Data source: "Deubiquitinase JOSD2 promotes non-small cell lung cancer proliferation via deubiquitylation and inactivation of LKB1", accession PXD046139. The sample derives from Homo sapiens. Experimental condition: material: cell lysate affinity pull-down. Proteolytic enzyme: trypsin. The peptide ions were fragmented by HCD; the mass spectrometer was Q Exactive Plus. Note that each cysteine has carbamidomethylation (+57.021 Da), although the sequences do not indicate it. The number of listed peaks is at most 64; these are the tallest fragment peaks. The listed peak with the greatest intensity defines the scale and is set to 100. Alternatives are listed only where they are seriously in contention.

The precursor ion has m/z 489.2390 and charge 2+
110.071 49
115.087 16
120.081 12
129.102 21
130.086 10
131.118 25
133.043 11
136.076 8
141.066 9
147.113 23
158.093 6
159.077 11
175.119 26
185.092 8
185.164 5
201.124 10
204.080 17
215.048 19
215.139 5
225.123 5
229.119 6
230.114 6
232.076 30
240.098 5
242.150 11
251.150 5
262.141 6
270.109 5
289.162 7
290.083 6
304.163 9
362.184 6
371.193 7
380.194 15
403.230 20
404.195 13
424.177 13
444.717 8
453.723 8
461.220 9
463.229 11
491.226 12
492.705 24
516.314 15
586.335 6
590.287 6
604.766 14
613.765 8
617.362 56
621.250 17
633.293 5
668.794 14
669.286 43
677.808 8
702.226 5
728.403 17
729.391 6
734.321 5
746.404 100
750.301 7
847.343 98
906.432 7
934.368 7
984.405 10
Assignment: ACETLVER (99%)
Modifications: only the fixed ones | Elemental formula: C39H68N12O15S | Monoisotopic mass: 976.4648 Da | Error: -1.4 ppm | Share of listed intensity explained: 33% | Bond coverage: 7 of 7 | From protein: Lysine-specific demethylase 6B (KDM6B, O15054) | Organism: Homo sapiens | Stretches of unproven order: none
Fragment assignments: {"133.043": "Imm-C(cam)", "158.093": "y1-NH3", "175.119": "y1", "204.080": "a2", "232.076": "b2", "304.163": "y2", "403.230": "y3", "444.717": "y7-H2O 2+", "453.723": "y7 2+", "516.314": "y4", "617.362": "y5", "728.403": "y6-H2O", "746.404": "y6", "906.432": "y7"}